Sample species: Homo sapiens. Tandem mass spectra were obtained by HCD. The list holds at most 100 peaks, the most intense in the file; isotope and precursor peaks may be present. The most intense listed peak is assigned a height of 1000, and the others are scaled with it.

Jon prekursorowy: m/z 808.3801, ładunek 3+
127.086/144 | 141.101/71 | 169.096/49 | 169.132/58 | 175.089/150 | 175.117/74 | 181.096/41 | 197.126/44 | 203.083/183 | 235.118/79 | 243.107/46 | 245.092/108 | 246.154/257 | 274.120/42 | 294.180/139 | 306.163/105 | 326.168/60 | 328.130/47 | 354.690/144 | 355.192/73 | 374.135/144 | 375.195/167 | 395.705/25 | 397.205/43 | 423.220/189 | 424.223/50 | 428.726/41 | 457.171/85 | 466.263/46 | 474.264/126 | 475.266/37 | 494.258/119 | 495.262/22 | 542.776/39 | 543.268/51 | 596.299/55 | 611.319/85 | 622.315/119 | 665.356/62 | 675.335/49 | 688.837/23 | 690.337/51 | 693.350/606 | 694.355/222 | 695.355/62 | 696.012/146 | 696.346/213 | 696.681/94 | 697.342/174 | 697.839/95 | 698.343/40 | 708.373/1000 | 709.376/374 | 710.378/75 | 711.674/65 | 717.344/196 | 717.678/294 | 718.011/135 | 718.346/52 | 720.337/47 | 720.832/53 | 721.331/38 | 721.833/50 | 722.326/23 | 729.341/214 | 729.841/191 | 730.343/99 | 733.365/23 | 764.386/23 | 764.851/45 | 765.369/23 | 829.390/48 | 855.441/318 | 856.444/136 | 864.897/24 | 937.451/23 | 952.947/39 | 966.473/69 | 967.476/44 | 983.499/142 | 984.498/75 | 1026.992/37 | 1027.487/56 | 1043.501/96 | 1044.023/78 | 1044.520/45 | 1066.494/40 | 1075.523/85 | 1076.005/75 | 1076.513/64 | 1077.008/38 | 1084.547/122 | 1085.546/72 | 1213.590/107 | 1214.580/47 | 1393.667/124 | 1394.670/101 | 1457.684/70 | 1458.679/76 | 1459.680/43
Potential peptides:
1. AMAPPVEAGAAPM[+15.9949]ETQFPHVEAR (confidence 0.99)
Elemental formula: C105H163N29O33S2
Matched intensity: 72%
Bonds covered: 15 of 22
Protein's organism: Homo sapiens
Precursor neutral mass: 2422.118 Da
Ion assignments: 175.117 (y1+); 246.154 (y2+); 375.195 (y3+); 474.264 (y4+); 611.319 (y5+); 306.163 (y5++); 708.373 (y6+); 354.690 (y6++); 855.441 (y7+); 983.499 (y8+); 1084.547 (y9+); 542.776 (y9++); 1213.590 (y10+); 1457.684 (y12+); 729.341 (y12++); 764.851 (y13++); 1026.992 (y19++); 1075.523 (y20++); 717.344 (y20+++); 203.083 (b2+); 274.120 (b3+); 966.473 (b11+); 1393.667 (y12-CH4SO+); 697.342 (y12-CH4SO++); 720.337 (y12-H2O++); 720.832 (y12-NH3++); 1066.494 (y20-H2O++); 175.089 (a2+); 141.101 (internal AP-CO); 169.096 (internal AP); 169.132 (internal PV-CO); 197.126 (internal PV); 235.118 (internal PH); 245.092 (internal PM[+15.9949]); 294.180 (internal PPV); 326.168 (internal PVE); 374.135 (internal PM[+15.9949]E); 397.205 (internal PVEA); 423.220 (internal PPVE); 494.258 (internal PPVEA); 355.192 (y6++ isotope); 424.223 (internal PPVE isotope); 475.266 (y4+ isotope); 495.262 (internal PPVEA isotope); 697.839 (y12-CH4SO++ isotope); 698.343 (y12-CH4SO++ 2nd isotope); 709.376 (y6+ isotope); 710.378 (y6+ 2nd isotope); 717.678 (y20+++ isotope); 718.011 (y20+++ 2nd isotope); 718.346 (y20+++ 3rd isotope); 721.331 (y12-NH3++ isotope); 721.833 (y12-NH3++ 2nd isotope); 729.841 (y12++ isotope); 730.343 (y12++ 2nd isotope); 856.444 (y7+ isotope); 967.476 (b11+ isotope); 984.498 (y8+ isotope); 1027.487 (y19++ isotope); 1085.546 (y9+ isotope); 1394.670 (y12-CH4SO+ isotope); 1458.679 (y12+ isotope); 1459.680 (y12+ 2nd isotope)